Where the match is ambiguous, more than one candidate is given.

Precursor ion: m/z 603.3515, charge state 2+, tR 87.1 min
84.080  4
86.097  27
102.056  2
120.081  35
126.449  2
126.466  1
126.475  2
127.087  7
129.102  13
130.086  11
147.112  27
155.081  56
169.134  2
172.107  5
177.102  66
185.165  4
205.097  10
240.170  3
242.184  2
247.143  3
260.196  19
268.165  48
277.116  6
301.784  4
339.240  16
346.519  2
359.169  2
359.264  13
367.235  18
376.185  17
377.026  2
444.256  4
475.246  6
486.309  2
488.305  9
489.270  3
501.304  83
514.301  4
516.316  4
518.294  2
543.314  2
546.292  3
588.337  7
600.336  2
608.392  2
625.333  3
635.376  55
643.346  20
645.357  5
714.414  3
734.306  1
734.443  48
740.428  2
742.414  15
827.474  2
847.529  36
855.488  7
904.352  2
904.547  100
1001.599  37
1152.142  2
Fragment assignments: 147.11 -> y1, 260.20 -> y2, 359.26 -> y3, 488.31 -> y4, 635.38 -> y5, 734.44 -> y6, 847.53 -> y7, 904.55 -> y8, 1001.60 -> y9, 501.30 -> y9++, 205.10 -> b2, 359.17 -> b4, 129.10 -> y1-H2O, 130.09 -> y1-NH3, 242.18 -> y2-H2O, 177.10 -> a2, 127.09 -> int(PG-CO), 155.08 -> int(PG), 247.14 -> int(VF), 268.17 -> int(PGL), 277.12 -> int(FE), 367.24 -> int(PGLV), 376.19 -> int(VFE), 489.27 -> int(LVFE), 514.30 -> int(PGLVF), 643.35 -> int(PGLVFE), 84.08 -> imm(K-NH3), 86.10 -> imm(L/I), 102.06 -> imm(E), 120.08 -> imm(F)
Likeliest peptide: GFPGLVFEVLK
Estimated confidence: 99%
Mass error: +2.4 ppm
Explained intensity: 87%
Protein: Uncharacterized protein (SMACR_00206, A0A8S9A4A3)
Protein positions: 522-532
Species: Sordaria macrospora
Residues whose order the peaks leave open: G1-F2

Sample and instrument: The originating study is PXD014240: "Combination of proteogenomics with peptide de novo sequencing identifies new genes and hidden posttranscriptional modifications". Origin (species): Sordaria macrospora. The sample: strain: R19027 (wild type); genotype: wild type; genome: PRJNA391581; material: mycelium; time: 7 days; medium: BMM liquid medium; method: trypsin digestion, pH 8. Digestion: trypsin.